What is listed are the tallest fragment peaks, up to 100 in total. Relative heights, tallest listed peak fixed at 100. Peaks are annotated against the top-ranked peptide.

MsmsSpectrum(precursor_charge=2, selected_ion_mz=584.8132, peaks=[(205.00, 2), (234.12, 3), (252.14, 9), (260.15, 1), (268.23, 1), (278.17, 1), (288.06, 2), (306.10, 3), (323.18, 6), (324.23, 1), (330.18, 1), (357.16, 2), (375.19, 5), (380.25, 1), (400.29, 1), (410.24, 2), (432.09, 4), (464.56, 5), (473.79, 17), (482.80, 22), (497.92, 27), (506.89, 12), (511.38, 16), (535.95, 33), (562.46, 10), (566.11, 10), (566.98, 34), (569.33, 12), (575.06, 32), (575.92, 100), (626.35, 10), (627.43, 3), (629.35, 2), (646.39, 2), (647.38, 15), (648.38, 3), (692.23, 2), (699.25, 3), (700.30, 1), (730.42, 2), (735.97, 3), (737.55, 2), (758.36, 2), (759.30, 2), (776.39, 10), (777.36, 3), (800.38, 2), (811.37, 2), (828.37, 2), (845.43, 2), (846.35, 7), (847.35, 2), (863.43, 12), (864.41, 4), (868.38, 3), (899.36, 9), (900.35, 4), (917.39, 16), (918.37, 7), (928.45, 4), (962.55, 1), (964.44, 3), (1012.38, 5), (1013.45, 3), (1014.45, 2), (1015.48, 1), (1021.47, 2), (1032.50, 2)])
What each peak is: y2 = 252.14, y3 = 323.18, y6 = 647.38, y7 = 776.39, y8 = 863.43, y9 = 964.44, y9++ = 482.80, y10++ = 511.38, b8 = 846.35, b9 = 917.39, y2-H2O = 234.12, y9-H2O++ = 473.79, b4-H2O = 375.19, b7-H2O = 692.23, b8-H2O = 828.37, b9-H2O = 899.36, prec-H2O++ = 575.92, y6 isotope = 648.38, y7 isotope = 777.36, b8 isotope = 847.35, y8 isotope = 864.41, b9 isotope = 918.37
Proposed peptide: FGTSETSK(+8)APK(+8)
How sure: very strong
Modified residues: a heavy SILAC label on K8 and a heavy SILAC label on K11 | Formula: C38[13C]12H81N9[15N]4O18 | Error: +1.0 ppm | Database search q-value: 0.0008 | Protein: E3 SUMO-protein ligase RanBP2 (RANBP2, P49792) | Position in protein: 1586-1596 | Taxon: Homo sapiens

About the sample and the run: Source species: Homo sapiens. The sample: strain: 293T; material: cell lysate; extract: streptavidin affinity purification. enzyme=trypsin. The spectra were recorded on LTQ Orbitrap Velos. Fragment m/z values are accurate only to about 0.5.